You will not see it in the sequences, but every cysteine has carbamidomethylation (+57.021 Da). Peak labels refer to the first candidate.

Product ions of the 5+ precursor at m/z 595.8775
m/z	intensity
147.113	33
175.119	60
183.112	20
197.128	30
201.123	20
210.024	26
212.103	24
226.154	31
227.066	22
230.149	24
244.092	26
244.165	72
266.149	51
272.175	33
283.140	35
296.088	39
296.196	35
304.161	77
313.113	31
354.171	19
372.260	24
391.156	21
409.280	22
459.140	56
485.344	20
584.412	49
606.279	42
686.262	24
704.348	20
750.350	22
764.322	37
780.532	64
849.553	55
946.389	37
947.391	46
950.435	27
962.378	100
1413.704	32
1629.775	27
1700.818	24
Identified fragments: y1 +R at 175.12 | y11 at 1413.70 | y13 +SE at 1629.78 | y14 +A at 1700.82
Possible identities:
#1 TGGPAYGPSSDPSTASETESEKREELHR [60%]
#2 anything else [40%]

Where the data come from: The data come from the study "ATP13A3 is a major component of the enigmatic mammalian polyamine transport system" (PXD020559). The biological material was derived from Cricetulus griseus. The study asks why mutant Chinese hamster ovary cells (CHO-MG) take up less polyamine and resist the polyamine synthesis inhibitor MGBG. Label-free membrane proteomics compared four biological replicates each of wild-type CHO and CHO-MG cells, alongside genome sequencing and knockdown or complementation of ATP13A3. Sample details: strain: CHO cells; material: cells; extract: membrane fraction. The proteins were cleaved with trypsin. For these measurements the instrument was Q Exactive HF. Fragments with a clear isotope pattern were recalculated as singly charged ions.